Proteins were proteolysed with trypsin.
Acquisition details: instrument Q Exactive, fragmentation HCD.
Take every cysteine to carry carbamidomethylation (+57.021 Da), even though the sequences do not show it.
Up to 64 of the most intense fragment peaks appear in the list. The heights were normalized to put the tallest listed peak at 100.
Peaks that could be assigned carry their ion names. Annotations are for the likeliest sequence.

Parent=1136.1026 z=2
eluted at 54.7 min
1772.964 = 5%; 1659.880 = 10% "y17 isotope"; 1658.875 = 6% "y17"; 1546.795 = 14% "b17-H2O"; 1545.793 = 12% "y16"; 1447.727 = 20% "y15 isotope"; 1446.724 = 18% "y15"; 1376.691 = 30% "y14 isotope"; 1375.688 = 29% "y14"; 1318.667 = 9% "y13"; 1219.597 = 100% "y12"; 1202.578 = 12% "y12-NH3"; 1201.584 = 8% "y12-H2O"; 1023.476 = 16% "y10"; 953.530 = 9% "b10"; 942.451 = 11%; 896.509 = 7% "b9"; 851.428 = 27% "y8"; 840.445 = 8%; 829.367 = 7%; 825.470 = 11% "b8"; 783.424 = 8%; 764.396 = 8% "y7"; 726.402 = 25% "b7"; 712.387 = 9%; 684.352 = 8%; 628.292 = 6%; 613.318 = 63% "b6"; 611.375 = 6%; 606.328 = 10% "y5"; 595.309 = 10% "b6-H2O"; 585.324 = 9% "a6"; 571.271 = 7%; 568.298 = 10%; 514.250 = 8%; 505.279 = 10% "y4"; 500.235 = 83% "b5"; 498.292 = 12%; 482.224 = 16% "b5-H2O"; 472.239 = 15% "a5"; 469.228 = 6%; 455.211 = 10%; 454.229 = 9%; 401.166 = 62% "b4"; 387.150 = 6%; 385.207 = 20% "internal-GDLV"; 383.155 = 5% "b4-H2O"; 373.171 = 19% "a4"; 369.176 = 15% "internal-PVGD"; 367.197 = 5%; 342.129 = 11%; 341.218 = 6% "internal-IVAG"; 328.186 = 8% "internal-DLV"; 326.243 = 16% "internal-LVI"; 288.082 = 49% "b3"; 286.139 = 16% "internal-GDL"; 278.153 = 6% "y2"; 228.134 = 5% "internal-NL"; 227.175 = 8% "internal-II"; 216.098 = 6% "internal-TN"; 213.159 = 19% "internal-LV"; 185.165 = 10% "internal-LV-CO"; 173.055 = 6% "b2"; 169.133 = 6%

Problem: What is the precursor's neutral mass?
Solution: Result 2270.191 Da; calc: (m/z − 1.00728) × 2.

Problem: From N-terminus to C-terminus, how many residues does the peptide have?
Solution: 23 residues in total.

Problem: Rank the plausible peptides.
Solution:
  DGDLVIIVAGVPVGDSGTTNLMK	0.99

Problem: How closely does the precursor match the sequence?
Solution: The m/z should be 1136.0987 in theory, so the error is +3.5 ppm.

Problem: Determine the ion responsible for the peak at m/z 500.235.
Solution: At m/z 500.235: b5, corresponding to the first 5 residues (DGDLV), charge 1+.